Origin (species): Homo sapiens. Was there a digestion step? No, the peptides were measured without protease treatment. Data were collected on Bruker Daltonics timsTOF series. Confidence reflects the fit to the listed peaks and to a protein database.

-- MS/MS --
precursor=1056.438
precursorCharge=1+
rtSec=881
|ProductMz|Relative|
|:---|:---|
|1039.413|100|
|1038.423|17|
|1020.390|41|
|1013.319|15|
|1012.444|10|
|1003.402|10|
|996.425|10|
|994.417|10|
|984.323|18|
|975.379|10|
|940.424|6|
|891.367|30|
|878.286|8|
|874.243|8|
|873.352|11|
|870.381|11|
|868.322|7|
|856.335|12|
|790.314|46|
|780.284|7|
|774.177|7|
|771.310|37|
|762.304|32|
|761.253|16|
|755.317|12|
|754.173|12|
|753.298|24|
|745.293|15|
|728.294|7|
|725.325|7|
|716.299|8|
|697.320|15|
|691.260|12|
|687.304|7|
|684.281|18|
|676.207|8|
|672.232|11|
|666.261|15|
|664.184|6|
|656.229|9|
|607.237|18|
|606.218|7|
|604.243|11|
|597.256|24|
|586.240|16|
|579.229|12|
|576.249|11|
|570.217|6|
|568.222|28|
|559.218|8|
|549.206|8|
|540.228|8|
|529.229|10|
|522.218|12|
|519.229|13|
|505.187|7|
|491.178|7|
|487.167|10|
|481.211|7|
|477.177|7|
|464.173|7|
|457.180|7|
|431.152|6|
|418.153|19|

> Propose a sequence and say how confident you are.
1) GEVSSGSGETF - firm

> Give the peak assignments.
540.228 = y5 | 597.256 = y6 +G | 684.281 = y7 +S | 771.310 = y8 +S | 870.381 = y9 +V | 790.314 = b9 | 891.367 = b10 +T | 522.218 = y5-H2O | 579.229 = y6-H2O | 666.261 = y7-H2O | 753.298 = y8-H2O | 586.240 = b7-H2O | 873.352 = b10-H2O | 1038.423 = prec-H2O | 1039.413 = prec-NH3

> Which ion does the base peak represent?
The peak at m/z 1039.413 comes from prec-NH3, that is, the whole peptide after loss of ammonia.

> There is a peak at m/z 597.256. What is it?
What appears at m/z 597.256 is y6, namely the last 6 residues (GSGETF), charge 1+.